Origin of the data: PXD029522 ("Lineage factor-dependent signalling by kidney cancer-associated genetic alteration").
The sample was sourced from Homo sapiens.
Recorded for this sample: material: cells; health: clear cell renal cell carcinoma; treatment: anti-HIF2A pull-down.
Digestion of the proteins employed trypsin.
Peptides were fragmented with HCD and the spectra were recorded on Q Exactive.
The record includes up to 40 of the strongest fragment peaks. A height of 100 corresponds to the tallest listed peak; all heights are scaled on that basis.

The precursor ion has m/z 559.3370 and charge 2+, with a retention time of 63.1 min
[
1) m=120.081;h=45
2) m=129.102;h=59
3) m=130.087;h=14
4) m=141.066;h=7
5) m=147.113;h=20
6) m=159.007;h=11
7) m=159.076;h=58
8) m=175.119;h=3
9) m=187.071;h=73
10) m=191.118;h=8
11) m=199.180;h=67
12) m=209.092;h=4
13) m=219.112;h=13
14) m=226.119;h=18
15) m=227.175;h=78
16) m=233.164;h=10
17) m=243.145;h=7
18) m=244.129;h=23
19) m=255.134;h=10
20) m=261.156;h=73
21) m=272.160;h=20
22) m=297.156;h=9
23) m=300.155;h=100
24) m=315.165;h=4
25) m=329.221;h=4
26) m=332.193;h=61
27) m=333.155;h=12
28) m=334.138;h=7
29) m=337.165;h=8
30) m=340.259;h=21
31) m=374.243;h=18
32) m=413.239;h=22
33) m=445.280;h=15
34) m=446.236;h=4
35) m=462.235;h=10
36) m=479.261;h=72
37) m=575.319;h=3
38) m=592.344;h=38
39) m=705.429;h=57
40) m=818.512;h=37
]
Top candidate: DAIILIFANK
Confidence: 98%
Also possible: nothing close
Modifications: none
Precursor mass error: +4.6 ppm
Intensity explained: 92%
Measured neutral mass: 1116.659 Da
Residues whose order the peaks leave open: D1-A2
Matched peaks:
[
1) m=120.081;h=45 [imm F]
2) m=129.102;h=59 [y1-H2O]
3) m=130.087;h=14 [y1-NH3]
4) m=141.066;h=7 [unknown]
5) m=147.113;h=20 [y1]
6) m=159.007;h=11 [unknown]
7) m=159.076;h=58 [a2]
8) m=175.119;h=3 [unknown]
9) m=187.071;h=73 [b2]
10) m=191.118;h=8 [internal-FA-CO]
11) m=199.180;h=67 [internal-II-CO]
12) m=209.092;h=4 [unknown]
13) m=219.112;h=13 [internal-FA]
14) m=226.119;h=18 [unknown]
15) m=227.175;h=78 [internal-II]
16) m=233.164;h=10 [unknown]
17) m=243.145;h=7 [y2-H2O]
18) m=244.129;h=23 [y2-NH3]
19) m=255.134;h=10 [unknown]
20) m=261.156;h=73 [y2]
21) m=272.160;h=20 [a3]
22) m=297.156;h=9 [unknown]
23) m=300.155;h=100 [b3]
24) m=315.165;h=4 [y3-NH3]
25) m=329.221;h=4 [unknown]
26) m=332.193;h=61 [y3]
27) m=333.155;h=12 [internal-FAN]
28) m=334.138;h=7 [unknown]
29) m=337.165;h=8 [unknown]
30) m=340.259;h=21 [internal-IIL]
31) m=374.243;h=18 [internal-LIF]
32) m=413.239;h=22 [b4]
33) m=445.280;h=15 [internal-LIFA]
34) m=446.236;h=4 [internal-IFAN]
35) m=462.235;h=10 [y4-NH3]
36) m=479.261;h=72 [y4]
37) m=575.319;h=3 [y5-NH3]
38) m=592.344;h=38 [y5]
39) m=705.429;h=57 [y6]
40) m=818.512;h=37 [y7]
]